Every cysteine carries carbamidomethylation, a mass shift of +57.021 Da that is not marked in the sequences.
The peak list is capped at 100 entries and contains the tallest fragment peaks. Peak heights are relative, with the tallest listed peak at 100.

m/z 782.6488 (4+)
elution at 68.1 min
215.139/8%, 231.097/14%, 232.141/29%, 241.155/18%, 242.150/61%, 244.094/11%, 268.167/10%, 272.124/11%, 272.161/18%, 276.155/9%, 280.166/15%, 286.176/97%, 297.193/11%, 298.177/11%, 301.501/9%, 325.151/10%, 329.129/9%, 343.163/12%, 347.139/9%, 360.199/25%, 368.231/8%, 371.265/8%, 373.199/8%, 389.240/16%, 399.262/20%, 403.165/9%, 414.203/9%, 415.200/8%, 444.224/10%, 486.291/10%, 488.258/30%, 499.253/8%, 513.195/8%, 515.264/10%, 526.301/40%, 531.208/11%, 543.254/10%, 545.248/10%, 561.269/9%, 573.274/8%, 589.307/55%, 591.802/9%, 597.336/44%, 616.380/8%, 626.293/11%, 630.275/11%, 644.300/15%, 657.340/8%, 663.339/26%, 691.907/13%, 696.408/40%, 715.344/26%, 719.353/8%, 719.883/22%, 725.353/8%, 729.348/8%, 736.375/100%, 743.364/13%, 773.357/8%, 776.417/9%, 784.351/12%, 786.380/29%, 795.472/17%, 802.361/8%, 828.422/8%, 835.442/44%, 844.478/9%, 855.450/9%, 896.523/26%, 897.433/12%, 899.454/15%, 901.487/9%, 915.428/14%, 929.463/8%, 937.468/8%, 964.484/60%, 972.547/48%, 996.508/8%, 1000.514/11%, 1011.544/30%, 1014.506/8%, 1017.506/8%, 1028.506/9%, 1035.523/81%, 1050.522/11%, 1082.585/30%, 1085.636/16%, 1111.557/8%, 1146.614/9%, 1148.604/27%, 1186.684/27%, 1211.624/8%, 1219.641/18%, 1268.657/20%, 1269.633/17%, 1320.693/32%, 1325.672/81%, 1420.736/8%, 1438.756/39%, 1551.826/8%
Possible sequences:
- GLAMAEAAAITETGMSAILGGEADTVVAHLEK (confidence 0.99)
PTMs: none | Molecular formula: C133H223N35O47S2 | Theoretical neutral mass: 3126.5577 Da | Explained intensity: 45% | Bond coverage: 23 of 31 | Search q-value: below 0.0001
What each peak is:
242.15 b(3)
244.09 GGE internal
268.17 AIT-H2O internal
272.12 AEA internal
272.16 SAI internal
276.16 y(2)
286.18 AIT internal
343.16 AEAA internal
347.14 GMSA internal
389.24 y(3)
403.17 AMAE internal
444.22 b(5)
526.30 y(4)
573.27 b(6)
597.34 y(5)
626.29 b(7)-H2O
644.30 b(7)
663.34 y(13)^2
696.41 y(6)
715.34 b(8)
719.88 y(14)^2
776.42 y(15)^2
786.38 b(9)
795.47 y(7)
855.45 y(17)^2
896.52 y(8)
899.45 b(10)
1000.51 b(11)
1011.54 y(9)
1082.59 y(10)
1111.56 b(12)-H2O
1211.62 y(11)
1268.66 y(12)
1269.63 b(14)-H2O
1325.67 y(13)
1420.74 y(14)-H2O
1438.76 y(14)
1551.83 y(15)

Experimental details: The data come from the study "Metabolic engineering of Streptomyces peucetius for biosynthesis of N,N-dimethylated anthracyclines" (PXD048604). The analysed material came from Streptomyces peucetius subsp. caesius. Enzymatic digestion was performed using trypsin. The fragmentation method was HCD, and the measurements were made on Q Exactive HF.